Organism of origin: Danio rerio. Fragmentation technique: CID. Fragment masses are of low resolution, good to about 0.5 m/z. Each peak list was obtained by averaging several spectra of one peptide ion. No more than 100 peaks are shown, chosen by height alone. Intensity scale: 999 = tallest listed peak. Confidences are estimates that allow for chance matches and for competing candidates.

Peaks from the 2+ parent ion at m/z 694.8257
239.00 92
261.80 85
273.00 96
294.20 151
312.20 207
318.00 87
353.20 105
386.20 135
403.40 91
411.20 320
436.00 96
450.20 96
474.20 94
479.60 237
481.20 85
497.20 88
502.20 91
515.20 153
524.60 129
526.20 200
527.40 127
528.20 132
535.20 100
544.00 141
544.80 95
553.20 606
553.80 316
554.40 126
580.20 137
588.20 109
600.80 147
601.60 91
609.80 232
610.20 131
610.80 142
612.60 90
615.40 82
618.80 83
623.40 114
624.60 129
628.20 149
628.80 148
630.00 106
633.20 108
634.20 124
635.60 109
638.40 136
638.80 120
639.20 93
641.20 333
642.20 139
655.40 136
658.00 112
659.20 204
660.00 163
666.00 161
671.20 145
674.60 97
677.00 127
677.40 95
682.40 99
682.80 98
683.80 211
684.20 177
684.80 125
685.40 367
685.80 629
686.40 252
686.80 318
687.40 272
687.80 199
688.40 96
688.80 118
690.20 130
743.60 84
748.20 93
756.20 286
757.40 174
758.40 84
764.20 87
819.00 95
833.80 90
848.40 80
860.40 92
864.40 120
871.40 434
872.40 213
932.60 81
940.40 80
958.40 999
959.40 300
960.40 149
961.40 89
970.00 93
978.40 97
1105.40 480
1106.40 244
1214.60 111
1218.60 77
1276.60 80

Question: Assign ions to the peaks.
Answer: 312.20 [y2 +HR] | 411.20 [y3 +V] | 526.20 [y4 +D] | 641.20 [y5 +D] | 756.20 [y6 +D] | 871.40 [y7 +D] | 958.40 [y8 +S] | 1105.40 [y9 +F] | 553.20 [y9++] | 1218.60 [y10 +I] | 638.40 [y11++ +G] | 633.20 [b6] | 748.20 [b7 +D] | 978.40 [b9 +DD] | 1214.60 [b11 +VH] | 294.20 [y2-H2O] | 940.40 [y8-H2O] | 685.80 [precursor-H2O++] | 642.20 [y5 iso1] | 872.40 [y7 iso1] | 959.40 [y8 iso1] | 1106.40 [y9 iso1]

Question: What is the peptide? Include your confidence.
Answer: IGIFSDDDDVHR
Assignment confidence: secure, 99%

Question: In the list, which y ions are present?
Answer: y2, y3, y4, y5, y6, y7, y8, y9, y10 and y11.

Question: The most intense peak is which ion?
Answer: You are looking at y8 at m/z 958.40, which corresponds to the last 8 residues (SDDDDVHR), charge 1+.

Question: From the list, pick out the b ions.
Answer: b6, b7, b9 and b11.